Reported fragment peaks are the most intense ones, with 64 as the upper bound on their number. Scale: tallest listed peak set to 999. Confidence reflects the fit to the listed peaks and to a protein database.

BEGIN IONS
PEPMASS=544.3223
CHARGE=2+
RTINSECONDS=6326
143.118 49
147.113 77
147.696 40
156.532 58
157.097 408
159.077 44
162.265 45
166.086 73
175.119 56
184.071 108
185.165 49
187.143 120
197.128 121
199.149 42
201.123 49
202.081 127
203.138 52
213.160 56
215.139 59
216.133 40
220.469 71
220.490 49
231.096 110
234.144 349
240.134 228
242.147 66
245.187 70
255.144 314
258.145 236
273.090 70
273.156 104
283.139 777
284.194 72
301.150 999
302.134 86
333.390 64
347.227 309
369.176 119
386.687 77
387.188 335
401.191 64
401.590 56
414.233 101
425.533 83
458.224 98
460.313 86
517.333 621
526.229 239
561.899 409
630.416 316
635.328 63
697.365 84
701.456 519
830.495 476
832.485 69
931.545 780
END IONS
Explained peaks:
* 147.113 = y1
* 157.097 = b1
* 201.123 = int(IS)
* 216.133 = y2-H2O
* 231.096 = int(TE)
* 234.144 = y2
* 240.134 = b2-H2O
* 242.147 = int(AIG)
* 258.145 = b2
* 284.194 = int(IGI)
* 302.134 = int(TEA)
* 347.227 = y3
* 369.176 = b3-H2O
* 387.188 = b3
* 458.224 = b4
* 460.313 = y4
* 517.333 = y5
* 630.416 = y6
* 701.456 = y7
* 830.495 = y8
* 931.545 = y9
Proposed sequence: [Carbamyl]-ITEAIGIISK
Confidence: 0.99
Other possibilities: -
Mods: carbamylation on the N-terminus
Molecular formula: C48H86N12O16
Theoretical neutral mass: 1086.6285 Da
Precursor error: +1.4 ppm
Precursor neutral mass: 1086.630 Da

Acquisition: Sample organism: Homo sapiens. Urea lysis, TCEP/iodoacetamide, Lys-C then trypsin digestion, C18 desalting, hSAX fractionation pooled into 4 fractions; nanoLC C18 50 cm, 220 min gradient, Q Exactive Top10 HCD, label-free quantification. Sample conditions: strain: NB4; material: cells; medium: RPMI-1640; method: label-free nanoLC-MS/MS, Q Exactive, Top10 HCD. The digest was prepared with trypsin. Fragmentation by HCD.